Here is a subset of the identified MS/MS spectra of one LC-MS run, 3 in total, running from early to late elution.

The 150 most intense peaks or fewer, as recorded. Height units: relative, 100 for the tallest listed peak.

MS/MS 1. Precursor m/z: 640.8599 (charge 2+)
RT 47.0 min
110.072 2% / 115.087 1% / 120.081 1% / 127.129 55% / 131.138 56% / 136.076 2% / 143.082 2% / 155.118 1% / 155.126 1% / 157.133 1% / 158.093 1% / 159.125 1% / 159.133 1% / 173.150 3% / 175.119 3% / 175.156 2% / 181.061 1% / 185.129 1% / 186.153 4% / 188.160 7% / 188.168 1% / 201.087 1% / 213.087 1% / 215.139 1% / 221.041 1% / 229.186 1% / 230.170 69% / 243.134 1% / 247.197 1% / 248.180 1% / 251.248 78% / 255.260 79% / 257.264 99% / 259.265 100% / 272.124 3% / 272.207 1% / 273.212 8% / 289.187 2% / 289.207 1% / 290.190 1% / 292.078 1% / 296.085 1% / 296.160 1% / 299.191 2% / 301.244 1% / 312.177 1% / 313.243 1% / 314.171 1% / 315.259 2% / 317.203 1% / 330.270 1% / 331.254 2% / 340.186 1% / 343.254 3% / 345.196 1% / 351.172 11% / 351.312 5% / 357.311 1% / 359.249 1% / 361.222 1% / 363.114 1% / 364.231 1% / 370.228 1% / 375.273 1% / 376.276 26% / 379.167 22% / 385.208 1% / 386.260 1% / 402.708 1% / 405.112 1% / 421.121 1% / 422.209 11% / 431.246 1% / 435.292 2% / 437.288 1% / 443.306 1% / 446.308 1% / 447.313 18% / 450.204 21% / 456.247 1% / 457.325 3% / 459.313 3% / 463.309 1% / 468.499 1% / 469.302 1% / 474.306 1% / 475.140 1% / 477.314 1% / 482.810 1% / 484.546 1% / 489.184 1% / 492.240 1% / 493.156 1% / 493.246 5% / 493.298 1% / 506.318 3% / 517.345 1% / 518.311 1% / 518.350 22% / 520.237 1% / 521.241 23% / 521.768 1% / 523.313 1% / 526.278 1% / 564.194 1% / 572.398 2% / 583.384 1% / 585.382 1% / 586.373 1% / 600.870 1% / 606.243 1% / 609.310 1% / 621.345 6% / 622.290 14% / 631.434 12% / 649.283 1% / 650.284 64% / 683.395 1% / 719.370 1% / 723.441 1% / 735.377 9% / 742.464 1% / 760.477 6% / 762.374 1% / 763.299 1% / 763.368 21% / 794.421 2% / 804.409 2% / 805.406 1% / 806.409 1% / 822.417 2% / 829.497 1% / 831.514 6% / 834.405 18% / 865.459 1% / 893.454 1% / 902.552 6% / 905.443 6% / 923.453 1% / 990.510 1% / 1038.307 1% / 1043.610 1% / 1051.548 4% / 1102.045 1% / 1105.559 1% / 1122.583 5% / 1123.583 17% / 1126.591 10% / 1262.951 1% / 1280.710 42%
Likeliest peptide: [+229.1629]-C[+45.9877]AAEIAAK[+229.1629] (90%)
Assigned peaks: [(376.28, "y_1 +K[+229.1629]"), (447.31, "y_2 +A"), (518.35, "y_3 +A"), (631.43, "y_4 +I"), (760.48, "y_5 +E"), (831.51, "y_6 +A"), (902.55, "y_7 +A"), (379.17, "b_1 +[+229.1629]-C[+45.9877]"), (450.20, "b_2 +A"), (521.24, "b_3 +A"), (650.28, "b_4 +E"), (763.37, "b_5 +I"), (834.41, "b_6 +A"), (905.44, "b_7 +A"), (359.25, "y_1-NH3"), (742.46, "y_5-H2O"), (351.17, "a_1"), (422.21, "a_2"), (493.25, "a_3"), (622.29, "a_4"), (735.38, "a_5"), (806.41, "a_6"), (1280.71, "parent"), (272.12, "AAE internal"), (296.16, "AEI-H2O internal"), (314.17, "AEI internal"), (385.21, "AAEI internal"), (230.17, "tag ion"), (127.13, "reporter ion"), (131.14, "reporter ion")]

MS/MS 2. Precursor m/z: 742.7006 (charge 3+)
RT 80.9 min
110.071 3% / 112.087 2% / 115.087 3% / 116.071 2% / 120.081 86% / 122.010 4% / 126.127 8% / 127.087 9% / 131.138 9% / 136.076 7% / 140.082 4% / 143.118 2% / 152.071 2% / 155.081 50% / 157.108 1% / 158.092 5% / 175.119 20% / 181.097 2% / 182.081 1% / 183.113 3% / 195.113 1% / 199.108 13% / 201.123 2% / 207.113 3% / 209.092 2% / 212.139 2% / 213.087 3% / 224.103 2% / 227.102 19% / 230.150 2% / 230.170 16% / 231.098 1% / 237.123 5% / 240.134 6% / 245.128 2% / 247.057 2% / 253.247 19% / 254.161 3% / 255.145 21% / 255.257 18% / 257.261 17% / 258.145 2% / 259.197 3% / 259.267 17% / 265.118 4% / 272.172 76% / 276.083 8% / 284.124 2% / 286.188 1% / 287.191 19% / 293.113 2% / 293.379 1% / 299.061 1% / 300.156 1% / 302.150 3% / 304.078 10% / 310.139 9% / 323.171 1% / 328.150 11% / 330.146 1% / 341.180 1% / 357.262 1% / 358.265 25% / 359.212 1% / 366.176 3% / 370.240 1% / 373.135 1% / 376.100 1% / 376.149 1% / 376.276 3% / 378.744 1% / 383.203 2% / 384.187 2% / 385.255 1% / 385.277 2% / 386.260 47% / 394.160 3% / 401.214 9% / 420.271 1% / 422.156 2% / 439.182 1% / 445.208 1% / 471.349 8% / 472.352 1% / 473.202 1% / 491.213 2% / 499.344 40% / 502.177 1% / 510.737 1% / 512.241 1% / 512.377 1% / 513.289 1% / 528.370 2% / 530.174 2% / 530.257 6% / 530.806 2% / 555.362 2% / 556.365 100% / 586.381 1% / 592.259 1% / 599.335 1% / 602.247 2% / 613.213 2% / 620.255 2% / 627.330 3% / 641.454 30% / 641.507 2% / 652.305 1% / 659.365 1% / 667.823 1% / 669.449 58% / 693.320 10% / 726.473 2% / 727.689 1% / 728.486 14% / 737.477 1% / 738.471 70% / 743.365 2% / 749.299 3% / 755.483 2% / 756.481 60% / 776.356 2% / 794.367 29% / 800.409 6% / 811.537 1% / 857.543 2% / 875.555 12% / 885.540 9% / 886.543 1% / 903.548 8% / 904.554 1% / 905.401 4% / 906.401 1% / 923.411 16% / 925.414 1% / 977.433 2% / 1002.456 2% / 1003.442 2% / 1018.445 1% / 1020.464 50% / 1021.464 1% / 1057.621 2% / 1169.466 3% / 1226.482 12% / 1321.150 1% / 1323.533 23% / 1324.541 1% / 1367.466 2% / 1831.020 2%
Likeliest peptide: [+229.1629]-GVLGLSFPGC[+45.9877]PETYEEPR (90%)
Assigned peaks: [(175.12, "y_1 +R"), (272.17, "y_2 +P"), (401.21, "y_3 +E"), (530.26, "y_4 +E"), (693.32, "y_5 +Y"), (794.37, "y_6 +T"), (923.41, "y_7 +E"), (1020.46, "y_8 +P"), (510.74, "y_8^2"), (1169.47, "y_9 +C[+45.9877]"), (1226.48, "y_10 +G"), (1323.53, "y_11 +P"), (287.19, "b_1 +[+229.1629]-G"), (386.26, "b_2 +V"), (499.34, "b_3 +L"), (556.37, "b_4 +G"), (669.45, "b_5 +L"), (756.48, "b_6 +S"), (903.55, "b_7 +F"), (1057.62, "b_9 +PG"), (157.11, "y_1-H2O"), (158.09, "y_1-NH3"), (254.16, "y_2-H2O"), (255.15, "y_2-NH3"), (383.20, "y_3-H2O"), (384.19, "y_3-NH3"), (512.24, "y_4-H2O"), (776.36, "y_6-H2O"), (905.40, "y_7-H2O"), (1002.46, "y_8-H2O"), (1003.44, "y_8-NH3"), (738.47, "b_6-H2O"), (885.54, "b_7-H2O"), (259.20, "a_1"), (358.27, "a_2"), (471.35, "a_3"), (528.37, "a_4"), (641.45, "a_5"), (728.49, "a_6"), (875.56, "a_7"), (127.09, "PG-CO internal"), (155.08, "PG internal"), (183.11, "LS-H2O internal"), (199.11, "PE-CO internal"), (201.12, "LS internal"), (209.09, "PE-H2O internal"), (213.09, "ET-H2O internal"), (227.10, "PE internal"), (231.10, "ET internal"), (237.12, "TY-CO internal"), (240.13, "GLS-H2O internal"), (245.13, "FP internal"), (247.06, "C[+45.9877]P internal"), (258.15, "GLS internal"), (265.12, "TY internal"), (293.11, "YE internal"), (302.15, "FPG internal"), (304.08, "PGC[+45.9877] internal"), (310.14, "PET-H2O internal"), (328.15, "PET internal"), (376.10, "C[+45.9877]PE internal"), (376.15, "ETY-H2O internal"), (394.16, "ETY internal"), (422.16, "YEE internal"), (491.21, "PETY internal"), (530.17, "PGC[+45.9877]PE internal"), (620.26, "PETYE internal"), (749.30, "PETYEE internal"), (112.09, "Imm-R-NH3"), (120.08, "Imm-F"), (136.08, "Imm-Y"), (230.17, "tag ion"), (126.13, "reporter ion"), (131.14, "reporter ion"), (472.35, "a_3 iso1"), (886.54, "b_7-H2O iso1"), (904.55, "b_7 iso1"), (906.40, "y_7-H2O iso1"), (1021.46, "y_8 iso1"), (1324.54, "y_11 iso1")]

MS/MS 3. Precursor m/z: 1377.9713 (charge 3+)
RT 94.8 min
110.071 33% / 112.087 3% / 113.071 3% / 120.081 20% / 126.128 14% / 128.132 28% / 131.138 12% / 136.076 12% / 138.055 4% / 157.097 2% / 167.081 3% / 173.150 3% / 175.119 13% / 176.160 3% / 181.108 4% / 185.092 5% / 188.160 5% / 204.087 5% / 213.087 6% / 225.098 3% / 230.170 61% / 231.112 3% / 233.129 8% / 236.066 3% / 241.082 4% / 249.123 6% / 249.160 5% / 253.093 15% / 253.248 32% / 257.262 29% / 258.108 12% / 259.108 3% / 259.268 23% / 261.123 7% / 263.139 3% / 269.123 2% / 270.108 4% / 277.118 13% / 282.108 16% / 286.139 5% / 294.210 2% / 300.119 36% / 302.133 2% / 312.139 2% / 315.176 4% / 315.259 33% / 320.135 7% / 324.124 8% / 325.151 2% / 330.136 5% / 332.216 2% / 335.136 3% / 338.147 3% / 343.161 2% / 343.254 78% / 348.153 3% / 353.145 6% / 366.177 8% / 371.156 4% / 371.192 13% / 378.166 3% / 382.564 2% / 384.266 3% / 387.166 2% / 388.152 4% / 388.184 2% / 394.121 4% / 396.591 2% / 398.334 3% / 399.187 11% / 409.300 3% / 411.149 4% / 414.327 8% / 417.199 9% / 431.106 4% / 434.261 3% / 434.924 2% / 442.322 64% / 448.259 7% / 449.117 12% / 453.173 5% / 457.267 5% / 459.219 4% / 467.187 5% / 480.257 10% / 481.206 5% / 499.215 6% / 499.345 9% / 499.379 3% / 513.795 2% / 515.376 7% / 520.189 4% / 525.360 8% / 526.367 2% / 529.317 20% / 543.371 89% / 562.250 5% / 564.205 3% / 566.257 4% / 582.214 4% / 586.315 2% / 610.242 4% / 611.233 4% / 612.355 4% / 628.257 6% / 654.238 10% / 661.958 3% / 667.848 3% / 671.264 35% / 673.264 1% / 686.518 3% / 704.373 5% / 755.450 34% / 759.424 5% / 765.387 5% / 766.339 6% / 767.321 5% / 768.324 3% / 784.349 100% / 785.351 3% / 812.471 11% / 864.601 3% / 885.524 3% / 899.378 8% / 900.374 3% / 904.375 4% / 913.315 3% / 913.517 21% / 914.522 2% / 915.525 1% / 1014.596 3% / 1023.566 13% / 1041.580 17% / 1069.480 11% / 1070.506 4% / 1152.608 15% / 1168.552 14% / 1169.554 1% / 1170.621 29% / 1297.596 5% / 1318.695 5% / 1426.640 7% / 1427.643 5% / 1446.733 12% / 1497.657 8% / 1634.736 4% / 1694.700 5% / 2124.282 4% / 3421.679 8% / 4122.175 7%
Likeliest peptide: [+229.1629]-LVTPDGTQEFEC[+45.9877]PSDVYILDHAEEVGIDLPYSC[+45.9877]R (90%)
Assigned peaks: [(175.12, "y_1 +R"), (411.15, "y_3 +SC[+45.9877]"), (671.26, "y_5 +PY"), (784.35, "y_6 +L"), (899.38, "y_7 +D"), (1069.48, "y_9 +GI"), (1168.55, "y_10 +V"), (1297.60, "y_11 +E"), (1426.64, "y_12 +E"), (1497.66, "y_13 +A"), (1634.74, "y_14 +H"), (343.25, "b_1 +[+229.1629]-L"), (442.32, "b_2 +V"), (543.37, "b_3 +T"), (755.45, "b_5 +PD"), (812.47, "b_6 +G"), (913.52, "b_7 +T"), (1041.58, "b_8 +Q"), (1170.62, "b_9 +E"), (1446.73, "b_11 +FE"), (394.12, "y_3-NH3"), (654.24, "y_5-NH3"), (766.34, "y_6-H2O"), (767.32, "y_6-NH3"), (525.36, "b_3-H2O"), (1023.57, "b_8-H2O"), (1152.61, "b_9-H2O"), (315.26, "a_1"), (414.33, "a_2"), (515.38, "a_3"), (885.52, "a_7"), (157.10, "VG internal"), (167.08, "PS-H2O internal"), (185.09, "PS internal"), (213.09, "PD internal"), (225.10, "DH-CO internal"), (233.13, "PY-CO internal"), (249.12, "EF-CO internal"), (253.09, "DH internal"), (258.11, "QE internal"), (259.11, "EF-H2O internal"), (261.12, "PY internal"), (263.14, "VY internal"), (270.11, "PDG internal"), (277.12, "EF internal"), (282.11, "PSD-H2O internal"), (286.14, "EVG internal"), (300.12, "PSD internal"), (302.13, "SDV internal"), (320.14, "HAE-H2O internal"), (338.15, "HAE internal"), (348.15, "PYS internal"), (366.18, "LDH internal"), (371.16, "TPDG internal"), (378.17, "DVY internal"), (399.19, "PSDV internal"), (449.12, "C[+45.9877]PSD internal"), (453.17, "DHAE internal"), (467.19, "HAEE internal"), (499.22, "PDGTQ internal"), (562.25, "PSDVY internal"), (628.26, "PDGTQE internal"), (110.07, "Imm-H"), (112.09, "Imm-R-NH3"), (120.08, "Imm-F"), (136.08, "Imm-Y"), (230.17, "tag ion"), (126.13, "reporter ion"), (128.13, "reporter ion"), (131.14, "reporter ion"), (526.37, "b_3-H2O iso1"), (768.32, "y_6-NH3 iso1"), (785.35, "y_6 iso1"), (900.37, "y_7 iso1"), (914.52, "b_7 iso1"), (915.53, "b_7 iso2"), (1169.55, "y_10 iso1"), (1427.64, "y_12 iso1")]

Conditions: Species: Lathyrus oleraceus subsp. oleraceus. Yellow pea seeds were treated with radio frequency processing and the protein isolate was analysed by TMT-labelled global proteomics. Runs are fractions of two TMT plexes; the mixed conditions are labelled within each run. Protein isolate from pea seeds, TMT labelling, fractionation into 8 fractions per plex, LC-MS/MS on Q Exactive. Conditions of this sample: material: seed protein isolate. Digestion enzyme: trypsin. The experiment used Q Exactive as its mass spectrometer.